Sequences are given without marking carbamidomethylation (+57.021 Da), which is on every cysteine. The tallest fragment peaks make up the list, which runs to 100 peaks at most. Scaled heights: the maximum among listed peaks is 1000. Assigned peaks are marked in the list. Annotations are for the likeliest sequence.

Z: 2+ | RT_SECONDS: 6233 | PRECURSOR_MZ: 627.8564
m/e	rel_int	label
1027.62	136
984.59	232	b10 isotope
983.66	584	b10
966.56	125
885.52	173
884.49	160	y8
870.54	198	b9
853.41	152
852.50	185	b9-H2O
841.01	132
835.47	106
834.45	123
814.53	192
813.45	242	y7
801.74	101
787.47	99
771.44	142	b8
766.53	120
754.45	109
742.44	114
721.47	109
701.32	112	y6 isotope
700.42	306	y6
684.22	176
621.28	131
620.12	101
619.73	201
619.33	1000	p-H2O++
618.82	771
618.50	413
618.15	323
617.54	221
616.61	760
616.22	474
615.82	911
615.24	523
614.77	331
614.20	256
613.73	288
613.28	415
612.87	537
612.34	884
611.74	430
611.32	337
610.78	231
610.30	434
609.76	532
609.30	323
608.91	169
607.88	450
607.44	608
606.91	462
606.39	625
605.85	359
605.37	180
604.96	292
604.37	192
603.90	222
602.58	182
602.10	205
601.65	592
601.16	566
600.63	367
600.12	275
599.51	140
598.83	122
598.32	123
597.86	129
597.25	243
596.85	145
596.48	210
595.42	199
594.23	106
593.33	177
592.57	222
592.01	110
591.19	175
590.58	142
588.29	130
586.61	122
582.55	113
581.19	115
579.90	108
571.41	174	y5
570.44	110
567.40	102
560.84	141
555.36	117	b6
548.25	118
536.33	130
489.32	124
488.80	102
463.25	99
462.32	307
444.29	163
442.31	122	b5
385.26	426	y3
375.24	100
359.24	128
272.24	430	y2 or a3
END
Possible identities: {"EVAAALESVLPR": 0.90}
Formula: C55H95N15O18; Theoretical neutral mass: 1253.6980 Da; Error: +0.2 ppm; Bonds covered: 7 of 11; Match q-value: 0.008; Stretches of unproven order: E1-A4, P11-R12

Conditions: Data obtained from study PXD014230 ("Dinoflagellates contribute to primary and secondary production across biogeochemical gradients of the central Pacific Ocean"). The sample: organism: marine plankton community; material: particulate biomass on filter; setting: 600 m depth; station: 5. Peptides were produced with trypsin as the protease. Mass spectrometer used: Orbitrap Fusion. The fragment scans are low resolution (about ±0.5 m/z).